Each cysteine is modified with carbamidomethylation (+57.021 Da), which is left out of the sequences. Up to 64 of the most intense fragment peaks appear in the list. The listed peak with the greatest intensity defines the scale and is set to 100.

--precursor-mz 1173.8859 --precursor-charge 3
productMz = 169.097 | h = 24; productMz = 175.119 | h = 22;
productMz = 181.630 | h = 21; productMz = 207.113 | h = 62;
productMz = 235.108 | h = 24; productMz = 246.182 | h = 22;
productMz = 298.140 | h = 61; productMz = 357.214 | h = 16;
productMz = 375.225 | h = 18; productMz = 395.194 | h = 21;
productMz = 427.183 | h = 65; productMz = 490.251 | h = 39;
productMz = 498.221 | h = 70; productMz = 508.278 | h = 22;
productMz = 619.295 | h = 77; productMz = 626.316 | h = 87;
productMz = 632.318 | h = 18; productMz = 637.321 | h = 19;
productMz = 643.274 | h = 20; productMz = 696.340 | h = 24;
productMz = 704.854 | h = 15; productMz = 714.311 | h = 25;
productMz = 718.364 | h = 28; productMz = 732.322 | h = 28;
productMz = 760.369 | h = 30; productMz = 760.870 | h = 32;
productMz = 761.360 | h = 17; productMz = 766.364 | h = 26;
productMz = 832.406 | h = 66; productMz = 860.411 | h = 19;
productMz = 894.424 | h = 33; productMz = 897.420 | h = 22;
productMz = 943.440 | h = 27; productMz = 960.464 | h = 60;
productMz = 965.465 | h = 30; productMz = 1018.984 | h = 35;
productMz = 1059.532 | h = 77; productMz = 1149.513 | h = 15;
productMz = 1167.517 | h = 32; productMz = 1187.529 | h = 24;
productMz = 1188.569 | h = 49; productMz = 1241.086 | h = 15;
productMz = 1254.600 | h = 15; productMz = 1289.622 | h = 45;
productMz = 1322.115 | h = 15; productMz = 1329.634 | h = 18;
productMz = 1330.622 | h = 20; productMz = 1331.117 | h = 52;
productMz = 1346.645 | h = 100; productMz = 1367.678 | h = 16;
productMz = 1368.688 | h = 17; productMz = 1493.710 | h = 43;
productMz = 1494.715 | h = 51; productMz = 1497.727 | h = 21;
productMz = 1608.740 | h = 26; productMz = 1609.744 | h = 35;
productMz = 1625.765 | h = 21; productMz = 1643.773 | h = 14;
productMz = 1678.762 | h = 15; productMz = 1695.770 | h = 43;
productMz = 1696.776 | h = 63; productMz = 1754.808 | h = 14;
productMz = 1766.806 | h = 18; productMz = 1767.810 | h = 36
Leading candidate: SFPAEEAKPPAELEEQASDFGTEVQNVEDEVK
ID confidence: confident, 99%
Molecular formula: C152H231N37O59 | Matched intensity: 77% | Protein: Aspartyl/asparaginyl beta-hydroxylase (Asph, A0A8C2MVD9) | Order taken from the database: S1-F2, P3-E5, E6-A7, P9-E12, V31-K32
Explained peaks:
productMz = 169.097 | h = 24 | ion = PA internal; productMz = 175.119 | h = 22 | ion = unknown;
productMz = 181.630 | h = 21 | ion = unknown; productMz = 207.113 | h = 62 | ion = a(2);
productMz = 235.108 | h = 24 | ion = b(2); productMz = 246.182 | h = 22 | ion = y(2);
productMz = 298.140 | h = 61 | ion = PAE internal; productMz = 357.214 | h = 16 | ion = y(3)-H2O;
productMz = 375.225 | h = 18 | ion = y(3); productMz = 395.194 | h = 21 | ion = PPAE internal;
productMz = 427.183 | h = 65 | ion = PAEE internal; productMz = 490.251 | h = 39 | ion = y(4);
productMz = 498.221 | h = 70 | ion = PAEEA internal; productMz = 508.278 | h = 22 | ion = PPAEL internal;
productMz = 619.295 | h = 77 | ion = y(5); productMz = 626.316 | h = 87 | ion = PAEEAK internal;
productMz = 632.318 | h = 18 | ion = unknown; productMz = 637.321 | h = 19 | ion = PPAELE internal;
productMz = 643.274 | h = 20 | ion = b(6)-H2O; productMz = 696.340 | h = 24 | ion = unknown;
productMz = 704.854 | h = 15 | ion = unknown; productMz = 714.311 | h = 25 | ion = b(7)-H2O;
productMz = 718.364 | h = 28 | ion = y(6); productMz = 732.322 | h = 28 | ion = b(7);
productMz = 760.369 | h = 30 | ion = unknown; productMz = 760.870 | h = 32 | ion = unknown;
productMz = 761.360 | h = 17 | ion = unknown; productMz = 766.364 | h = 26 | ion = unknown;
productMz = 832.406 | h = 66 | ion = y(7); productMz = 860.411 | h = 19 | ion = b(8);
productMz = 894.424 | h = 33 | ion = unknown; productMz = 897.420 | h = 22 | ion = unknown;
productMz = 943.440 | h = 27 | ion = y(8)-NH3; productMz = 960.464 | h = 60 | ion = y(8);
productMz = 965.465 | h = 30 | ion = unknown; productMz = 1018.984 | h = 35 | ion = unknown;
productMz = 1059.532 | h = 77 | ion = y(9); productMz = 1149.513 | h = 15 | ion = unknown;
productMz = 1167.517 | h = 32 | ion = unknown; productMz = 1187.529 | h = 24 | ion = unknown;
productMz = 1188.569 | h = 49 | ion = y(10); productMz = 1241.086 | h = 15 | ion = unknown;
productMz = 1254.600 | h = 15 | ion = b(12); productMz = 1289.622 | h = 45 | ion = y(11);
productMz = 1322.115 | h = 15 | ion = y(24)-NH3 2+; productMz = 1329.634 | h = 18 | ion = unknown;
productMz = 1330.622 | h = 20 | ion = y(24) 2+; productMz = 1331.117 | h = 52 | ion = y(24) 2+ M+1;
productMz = 1346.645 | h = 100 | ion = y(12); productMz = 1367.678 | h = 16 | ion = b(13);
productMz = 1368.688 | h = 17 | ion = b(13) M+1; productMz = 1493.710 | h = 43 | ion = y(13);
productMz = 1494.715 | h = 51 | ion = y(27) 2+; productMz = 1497.727 | h = 21 | ion = unknown;
productMz = 1608.740 | h = 26 | ion = y(14); productMz = 1609.744 | h = 35 | ion = y(14) M+1;
productMz = 1625.765 | h = 21 | ion = b(15); productMz = 1643.773 | h = 14 | ion = unknown;
productMz = 1678.762 | h = 15 | ion = unknown; productMz = 1695.770 | h = 43 | ion = y(15);
productMz = 1696.776 | h = 63 | ion = y(15) M+1; productMz = 1754.808 | h = 14 | ion = unknown;
productMz = 1766.806 | h = 18 | ion = y(16); productMz = 1767.810 | h = 36 | ion = y(16) M+1

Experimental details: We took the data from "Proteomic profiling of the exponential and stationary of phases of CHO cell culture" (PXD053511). The material is from Cricetulus griseus. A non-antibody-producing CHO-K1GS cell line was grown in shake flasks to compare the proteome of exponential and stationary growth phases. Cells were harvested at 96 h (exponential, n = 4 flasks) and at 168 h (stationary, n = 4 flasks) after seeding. Enzyme used for proteolysis: trypsin. For these measurements the instrument was Orbitrap Eclipse and fragmentation was done by HCD.